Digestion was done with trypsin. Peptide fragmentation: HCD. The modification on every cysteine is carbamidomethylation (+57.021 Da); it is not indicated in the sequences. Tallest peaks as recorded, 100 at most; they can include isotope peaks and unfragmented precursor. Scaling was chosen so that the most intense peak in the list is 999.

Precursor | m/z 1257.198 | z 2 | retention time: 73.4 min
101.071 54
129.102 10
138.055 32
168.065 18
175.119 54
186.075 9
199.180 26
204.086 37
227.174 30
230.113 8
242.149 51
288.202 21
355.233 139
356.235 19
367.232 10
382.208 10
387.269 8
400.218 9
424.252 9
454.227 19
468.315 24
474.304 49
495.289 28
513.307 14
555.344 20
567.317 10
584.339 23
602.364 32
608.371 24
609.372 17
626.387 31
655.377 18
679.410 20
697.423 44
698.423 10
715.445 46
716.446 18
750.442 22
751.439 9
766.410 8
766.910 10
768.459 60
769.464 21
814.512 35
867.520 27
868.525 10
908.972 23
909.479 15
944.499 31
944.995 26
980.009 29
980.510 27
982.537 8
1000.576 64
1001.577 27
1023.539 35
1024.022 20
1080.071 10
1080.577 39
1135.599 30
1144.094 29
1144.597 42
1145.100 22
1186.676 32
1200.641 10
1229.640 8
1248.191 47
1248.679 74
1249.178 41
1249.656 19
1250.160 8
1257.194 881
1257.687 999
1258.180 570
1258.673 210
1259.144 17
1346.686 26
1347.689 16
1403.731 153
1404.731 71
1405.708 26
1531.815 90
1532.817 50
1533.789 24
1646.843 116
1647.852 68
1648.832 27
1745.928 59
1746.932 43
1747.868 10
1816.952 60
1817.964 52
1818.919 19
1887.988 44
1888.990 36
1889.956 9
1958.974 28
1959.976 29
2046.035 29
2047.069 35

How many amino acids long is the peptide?
Residue count: 24.

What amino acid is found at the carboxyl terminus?
Arginine, symbol R.

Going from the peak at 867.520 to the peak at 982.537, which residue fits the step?
A gap of 115.017 fits aspartate (D), residue mass 115.027.

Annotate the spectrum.
175.119 [y1+ +R], 288.202 [y2+ +L], 387.269 [y3+ +V], 474.304 [y4+ +S], 602.364 [y5+ +Q], 715.445 [y6+ +L], 814.512 [y7+ +V], 1000.576 [y9+ +GE], 1186.676 [y11+ +SV], 1346.686 [y12+ +C], 1403.731 [y13+ +G], 1531.815 [y14+ +K], 766.410 [y14++], 1646.843 [y15+ +D], 1745.928 [y16+ +V], 1816.952 [y17+ +A], 908.972 [y17++], 1887.988 [y18+ +A], 944.499 [y18++], 980.009 [y19++ +A], 2046.035 [y20+ +S], 1023.539 [y20++], 1080.071 [y21++ +L], 1144.094 [y22++ +Q], 1200.641 [y23++ +L], 227.174 [b2+ +LL], 355.233 [b3+ +Q], 468.315 [b4+ +L], 555.344 [b5+ +S], 626.387 [b6+ +A], 697.423 [b7+ +A], 768.459 [b8+ +A], 867.520 [b9+ +V], 982.537 [b10+ +D], 584.339 [b12++ +KG], 1135.599 [y22-NH3++], 608.371 [b6-H2O+], 679.410 [b7-H2O+], 750.442 [b8-H2O+], 199.180 [a2+], 1248.191 [parent-H2O++], 1257.194 [parent++], 230.113 [SAA internal], 242.149 [LQ internal], 400.218 [QLSA internal], 101.071 [immonium Q], 356.235 [b3+ M+1], 609.372 [b6-H2O+ M+1], 698.423 [b7+ M+1], 716.446 [y6+ M+1], 751.439 [b8-H2O+ M+1], 766.910 [y14++ M+1], 769.464 [b8+ M+1], 868.525 [b9+ M+1], 909.479 [y17++ M+1], 944.995 [y18++ M+1], 980.510 [y19++ M+1], 1001.577 [y9+ M+1], 1144.597 [y22++ M+1], 1145.100 [y22++ M+2], 1257.687 [parent++ M+1], 1258.180 [parent++ M+2], 1258.673 [parent++ M+3], 1347.689 [y12+ M+1], 1404.731 [y13+ M+1], 1532.817 [y14+ M+1], 1647.852 [y15+ M+1], 1746.932 [y16+ M+1], 1817.964 [y17+ M+1], 1888.990 [y18+ M+1]

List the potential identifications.
LLQLSAAAVDKGCSVGEVLQSVLR
Match confidence: near certain, 99%
Other contenders: none in contention